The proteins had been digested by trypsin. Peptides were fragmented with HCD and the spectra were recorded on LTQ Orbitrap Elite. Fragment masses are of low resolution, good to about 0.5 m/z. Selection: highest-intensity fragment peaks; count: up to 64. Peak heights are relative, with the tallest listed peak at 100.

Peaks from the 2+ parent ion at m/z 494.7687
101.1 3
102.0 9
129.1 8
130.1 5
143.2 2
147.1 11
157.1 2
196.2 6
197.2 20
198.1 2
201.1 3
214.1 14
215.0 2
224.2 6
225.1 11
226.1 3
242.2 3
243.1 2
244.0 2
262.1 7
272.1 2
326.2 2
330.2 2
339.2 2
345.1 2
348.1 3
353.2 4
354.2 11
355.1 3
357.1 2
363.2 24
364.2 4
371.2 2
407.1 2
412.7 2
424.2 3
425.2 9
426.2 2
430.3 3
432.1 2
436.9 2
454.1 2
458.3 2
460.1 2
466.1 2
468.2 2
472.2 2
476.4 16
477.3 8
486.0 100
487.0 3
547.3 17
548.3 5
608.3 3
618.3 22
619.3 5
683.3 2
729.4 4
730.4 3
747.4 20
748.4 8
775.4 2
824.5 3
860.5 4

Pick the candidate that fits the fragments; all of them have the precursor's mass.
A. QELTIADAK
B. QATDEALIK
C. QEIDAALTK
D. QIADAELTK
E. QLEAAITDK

The answer is E. The number of matched b and y ions is 6 for A, 5 for B, 7 for C, 6 for D and 11 for E.

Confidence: 99%
Labelled peaks:
101.1 a1
129.1 y1-18
147.1 y1
214.1 a2
224.2 b2-18
225.1 b2-17
242.2 b2
262.1 y2
353.2 b3-18
354.2 b3-17
355.1 b3-17 M+1
363.2 y3
364.2 y3 M+1
424.2 b4-18
425.2 b4-17
426.2 b4-17 M+1
458.3 y4-18
476.4 y4
486.0 p-18^2
547.3 y5
548.3 y5 M+1
608.3 b6-18
618.3 y6
619.3 y6 M+1
729.4 y7-18
747.4 y7
748.4 y7 M+1
824.5 b8-18
860.5 y8